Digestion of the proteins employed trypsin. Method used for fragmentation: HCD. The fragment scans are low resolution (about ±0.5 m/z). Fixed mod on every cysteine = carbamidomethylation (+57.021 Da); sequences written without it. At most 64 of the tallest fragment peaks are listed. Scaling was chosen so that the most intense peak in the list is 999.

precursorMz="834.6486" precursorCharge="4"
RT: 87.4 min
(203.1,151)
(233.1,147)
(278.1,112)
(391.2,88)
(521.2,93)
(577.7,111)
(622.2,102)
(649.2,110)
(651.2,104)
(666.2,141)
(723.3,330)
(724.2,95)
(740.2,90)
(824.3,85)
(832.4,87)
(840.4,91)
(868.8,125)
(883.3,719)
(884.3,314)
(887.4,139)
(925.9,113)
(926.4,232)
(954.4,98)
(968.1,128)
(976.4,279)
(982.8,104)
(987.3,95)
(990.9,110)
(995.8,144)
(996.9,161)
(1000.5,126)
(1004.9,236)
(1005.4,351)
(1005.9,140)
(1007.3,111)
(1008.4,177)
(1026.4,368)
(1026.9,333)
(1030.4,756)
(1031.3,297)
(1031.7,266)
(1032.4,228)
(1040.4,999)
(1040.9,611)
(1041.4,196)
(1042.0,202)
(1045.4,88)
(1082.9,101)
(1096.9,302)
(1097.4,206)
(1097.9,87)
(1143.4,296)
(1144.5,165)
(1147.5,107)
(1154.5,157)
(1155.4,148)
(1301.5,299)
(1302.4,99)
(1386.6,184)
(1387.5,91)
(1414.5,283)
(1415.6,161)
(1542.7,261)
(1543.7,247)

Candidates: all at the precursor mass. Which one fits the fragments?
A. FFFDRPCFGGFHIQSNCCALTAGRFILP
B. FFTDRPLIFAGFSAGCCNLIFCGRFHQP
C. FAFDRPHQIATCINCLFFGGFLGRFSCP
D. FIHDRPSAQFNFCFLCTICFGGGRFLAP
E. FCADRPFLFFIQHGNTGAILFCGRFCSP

E, namely FCADRPFLFFIQHGNTGAILFCGRFCSP. The matched b and y ions number 2 for A, 4 for B, 9 for C, 1 for D and 21 for E.

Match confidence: 0.99
Peak identities: b18²⁺ 1040.4; y8 1030.4; y7 883.3; b17²⁺ 1005.4; y6 723.3; y7 13C 884.3; b19²⁺ 1096.9; b10 1301.5; y8 13C 1031.3; y9 1143.4; b11 1414.5; b16²⁺ 976.4; b18-H2O²⁺ 1031.7; b12 1542.7; b12 13C 1543.7; b15²⁺ 926.4; a11 1386.6; y9 13C 1144.5; b11 13C 1415.6; b9 1154.5; y2 203.1; y5 666.2; b14²⁺ 868.8; b9²⁺ 577.7; b8 1007.3; y5-NH3 649.2; b10²⁺ or b16³⁺ 651.2; a5 622.2; b10 13C 1302.4; y6 13C 724.2; b13²⁺ 840.4; b26³⁺ 1045.4